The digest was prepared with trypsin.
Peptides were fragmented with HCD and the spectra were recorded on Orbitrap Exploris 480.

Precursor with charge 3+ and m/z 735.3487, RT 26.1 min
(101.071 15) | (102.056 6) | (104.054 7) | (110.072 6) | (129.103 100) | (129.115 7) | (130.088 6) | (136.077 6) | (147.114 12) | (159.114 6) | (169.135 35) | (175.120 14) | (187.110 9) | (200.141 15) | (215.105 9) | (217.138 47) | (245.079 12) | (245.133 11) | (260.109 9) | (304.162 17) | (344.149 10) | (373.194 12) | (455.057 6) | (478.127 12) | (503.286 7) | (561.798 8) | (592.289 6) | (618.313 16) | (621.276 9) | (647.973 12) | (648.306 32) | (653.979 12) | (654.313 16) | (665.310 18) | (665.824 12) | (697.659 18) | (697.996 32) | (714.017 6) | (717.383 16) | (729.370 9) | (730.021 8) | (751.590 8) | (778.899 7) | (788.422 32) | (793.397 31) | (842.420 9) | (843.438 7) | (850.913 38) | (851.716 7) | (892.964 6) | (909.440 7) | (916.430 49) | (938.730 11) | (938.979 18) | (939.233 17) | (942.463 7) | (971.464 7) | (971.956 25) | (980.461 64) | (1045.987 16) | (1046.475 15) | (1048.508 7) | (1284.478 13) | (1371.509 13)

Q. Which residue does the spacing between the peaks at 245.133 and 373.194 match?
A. Spacing 128.061 -> glutamine (Q), residue mass 128.059.

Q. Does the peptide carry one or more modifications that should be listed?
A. None.

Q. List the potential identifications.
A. LMQMDQKFYRIEGMEER
Match probability: 90%

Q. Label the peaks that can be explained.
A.
175.120: y1
304.162: y2
621.276: y5
665.310: y10++
729.370: y11++
793.397: y12++
850.913: y13++
916.430: y14++
980.461: y15++
653.979: y15+++
1045.987: y16++
697.659: y16+++
245.133: b2
373.194: b3
971.464: y15-H2O++
971.956: y15-NH3++
217.138: a2
101.071: Imm-Q
102.056: Imm-E
104.054: Imm-M
129.115: Imm-R
136.077: Imm-Y
654.313: y15+++ isotope
697.996: y16+++ isotope